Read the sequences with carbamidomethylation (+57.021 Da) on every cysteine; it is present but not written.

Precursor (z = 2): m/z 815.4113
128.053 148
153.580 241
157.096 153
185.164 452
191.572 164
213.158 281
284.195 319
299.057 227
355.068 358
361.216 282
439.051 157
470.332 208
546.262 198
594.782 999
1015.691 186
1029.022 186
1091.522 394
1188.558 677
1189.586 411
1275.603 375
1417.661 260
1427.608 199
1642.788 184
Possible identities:
* IVAASPPTMQGTDVSR 90%
Elemental formula: C68H116N20O24S; Monoisotopic mass: 1628.8192 Da; Backbone bonds with an ion: 5 of 15; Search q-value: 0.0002; Protein: Histidine kinase (NITMOv2_0461, A0A0K2G8H5); Species: Nitrospira moscoviensis; Precursor neutral mass: 1628.808 Da; Residues whose order the peaks leave open: I1-V2, A4-S5, P7-D13, V14-R16
Ion assignments: a(2)+ 185.164; b(2)+ 213.158; b(3)+ 284.195; y(3)+ 361.216; y(10)++ 546.262; y(11)++ 594.782; y(11)+ 1188.558; y(14)+ 1417.661

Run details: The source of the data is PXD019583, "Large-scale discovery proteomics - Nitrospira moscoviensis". The specimen is from Nitrospira moscoviensis. Proteolysis was carried out with trypsin. Mass spectrometer: Q Exactive.